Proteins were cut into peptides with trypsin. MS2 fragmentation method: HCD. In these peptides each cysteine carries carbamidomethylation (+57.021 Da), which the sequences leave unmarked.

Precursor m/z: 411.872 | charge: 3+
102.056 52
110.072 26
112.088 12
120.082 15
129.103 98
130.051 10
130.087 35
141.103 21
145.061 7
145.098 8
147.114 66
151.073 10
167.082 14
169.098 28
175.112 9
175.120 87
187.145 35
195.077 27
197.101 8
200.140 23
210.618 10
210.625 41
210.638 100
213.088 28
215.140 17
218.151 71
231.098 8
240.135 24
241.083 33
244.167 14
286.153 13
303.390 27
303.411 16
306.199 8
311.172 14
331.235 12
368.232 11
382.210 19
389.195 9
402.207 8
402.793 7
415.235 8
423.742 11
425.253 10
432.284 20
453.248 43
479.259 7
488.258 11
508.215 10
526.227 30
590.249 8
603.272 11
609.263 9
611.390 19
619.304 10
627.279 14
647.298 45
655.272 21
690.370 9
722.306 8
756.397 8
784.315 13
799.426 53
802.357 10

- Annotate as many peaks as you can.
  147.114 -> y1; 218.151 -> y2; 331.235 -> y3; 432.284 -> y4; 690.370 -> y6; 423.742 -> y7^2+; 488.258 -> y8^2+; 129.103 -> y1-18; 130.087 -> y1-17; 200.140 -> y2-18; 479.259 -> y8-18^2+; 241.083 -> b2-18; 526.227 -> b4-18; 655.272 -> b5-18; 784.315 -> b6-18; 102.056 -> a1; 231.098 -> a2; 112.088 -> imm R-17

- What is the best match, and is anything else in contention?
  * EEEREETIAK | confident